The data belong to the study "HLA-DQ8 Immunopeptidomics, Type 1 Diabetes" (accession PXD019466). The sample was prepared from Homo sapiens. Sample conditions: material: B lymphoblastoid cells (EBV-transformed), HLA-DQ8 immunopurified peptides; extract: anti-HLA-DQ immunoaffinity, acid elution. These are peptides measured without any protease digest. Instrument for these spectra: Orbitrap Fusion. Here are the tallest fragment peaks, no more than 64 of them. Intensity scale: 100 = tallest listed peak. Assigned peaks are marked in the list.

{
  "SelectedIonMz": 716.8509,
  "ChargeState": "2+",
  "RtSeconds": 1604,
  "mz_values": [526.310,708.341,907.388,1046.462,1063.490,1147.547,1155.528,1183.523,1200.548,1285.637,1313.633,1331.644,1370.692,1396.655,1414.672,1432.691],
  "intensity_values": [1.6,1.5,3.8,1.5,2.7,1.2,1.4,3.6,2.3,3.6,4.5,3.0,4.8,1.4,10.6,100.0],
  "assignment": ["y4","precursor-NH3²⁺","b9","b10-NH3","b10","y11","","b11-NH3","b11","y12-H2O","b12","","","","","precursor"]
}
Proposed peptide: [+42.0106]-SRGSSAGFDRHIT
Match probability: 90%
Modified residues: acetylation on the N-terminus; Backbone bonds with an ion: 5 of 12; Protein match: Proteasome subunit alpha type-6 (PSMA6, P60900); Protein's organism: Homo sapiens